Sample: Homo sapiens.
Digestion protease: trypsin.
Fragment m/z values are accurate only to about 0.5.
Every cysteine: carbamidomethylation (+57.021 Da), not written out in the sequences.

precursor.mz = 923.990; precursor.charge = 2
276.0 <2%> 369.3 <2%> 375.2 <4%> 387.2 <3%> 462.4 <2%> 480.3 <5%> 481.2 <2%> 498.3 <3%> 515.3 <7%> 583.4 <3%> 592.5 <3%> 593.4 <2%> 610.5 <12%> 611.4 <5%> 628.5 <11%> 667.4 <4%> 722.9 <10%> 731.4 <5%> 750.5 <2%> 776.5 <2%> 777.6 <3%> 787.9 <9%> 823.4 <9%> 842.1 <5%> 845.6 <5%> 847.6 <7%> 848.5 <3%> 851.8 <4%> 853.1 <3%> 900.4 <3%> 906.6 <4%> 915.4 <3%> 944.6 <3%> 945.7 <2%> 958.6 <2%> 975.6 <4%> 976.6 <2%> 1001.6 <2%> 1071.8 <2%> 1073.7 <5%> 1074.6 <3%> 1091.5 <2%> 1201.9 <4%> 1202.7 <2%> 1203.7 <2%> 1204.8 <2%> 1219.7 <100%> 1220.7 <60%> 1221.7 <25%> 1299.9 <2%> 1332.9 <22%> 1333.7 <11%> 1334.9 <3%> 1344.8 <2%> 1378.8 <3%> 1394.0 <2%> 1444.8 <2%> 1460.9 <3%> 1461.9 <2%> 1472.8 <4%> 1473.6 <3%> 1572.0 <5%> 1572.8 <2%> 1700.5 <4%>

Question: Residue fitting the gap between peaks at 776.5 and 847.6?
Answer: With a residue mass of 71.0, alanine (A) matches the gap of 71.1.

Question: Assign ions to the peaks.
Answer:
276.0,y_2+
369.3,b_4-H2O+
375.2,y_3+
387.2,b_4+
498.3,b_5-NH3+
515.3,b_5+
610.5,b_6-H2O+ or y_10++
628.5,b_6+
776.5,y_6+
787.9,y_13++
847.6,y_7+
848.5,y_7+ iso1
958.6,y_8-NH3+
975.6,y_8+
976.6,y_8+ iso1
1203.7,a_11+
1219.7,y_10+
1220.7,y_10+ iso1
1332.9,y_11+
1333.7,y_11+ iso1
1344.8,b_12+
1444.8,a_13+
1460.9,y_12+
1461.9,y_12+ iso1
1472.8,b_13+
1473.6,b_13+ iso1
1572.0,b_14+

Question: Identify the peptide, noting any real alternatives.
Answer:
#1 GSELQLPFQACLKVEK [99%]